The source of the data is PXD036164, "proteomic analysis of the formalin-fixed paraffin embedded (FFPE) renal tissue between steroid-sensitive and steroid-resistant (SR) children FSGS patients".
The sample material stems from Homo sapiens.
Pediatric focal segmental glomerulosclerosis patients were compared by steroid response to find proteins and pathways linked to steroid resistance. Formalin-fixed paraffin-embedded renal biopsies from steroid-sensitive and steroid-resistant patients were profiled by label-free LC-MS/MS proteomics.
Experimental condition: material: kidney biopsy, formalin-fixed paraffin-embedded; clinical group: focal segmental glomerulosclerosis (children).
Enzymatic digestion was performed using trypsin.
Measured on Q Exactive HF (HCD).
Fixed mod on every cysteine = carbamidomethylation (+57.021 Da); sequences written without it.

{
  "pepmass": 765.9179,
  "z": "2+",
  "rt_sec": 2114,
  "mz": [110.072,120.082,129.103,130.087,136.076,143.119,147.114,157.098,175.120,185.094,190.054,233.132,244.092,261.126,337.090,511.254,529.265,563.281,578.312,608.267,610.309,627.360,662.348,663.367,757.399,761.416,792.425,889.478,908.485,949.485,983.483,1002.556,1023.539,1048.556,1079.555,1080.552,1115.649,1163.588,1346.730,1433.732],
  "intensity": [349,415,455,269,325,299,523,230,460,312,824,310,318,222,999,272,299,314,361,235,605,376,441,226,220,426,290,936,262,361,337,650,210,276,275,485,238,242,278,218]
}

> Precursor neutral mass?
M = (m/z − 1.00728) × 2 = 1529.821 Da.

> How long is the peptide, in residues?
15 residues.

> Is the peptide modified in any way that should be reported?
None to report.

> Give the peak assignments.
157.098 a2
175.120 y1
185.094 b2
511.254 b6-18
529.265 b6
563.281 y5
662.348 y6
757.399 precursor-17^2
761.416 y7
889.478 y8
1002.556 y9
1115.649 y10
1346.730 y13

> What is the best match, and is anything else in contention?
1. PSSGSLIQVVTTEGR 99%

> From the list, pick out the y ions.
y1, y5, y6, y7, y8, y9, y10 and y13.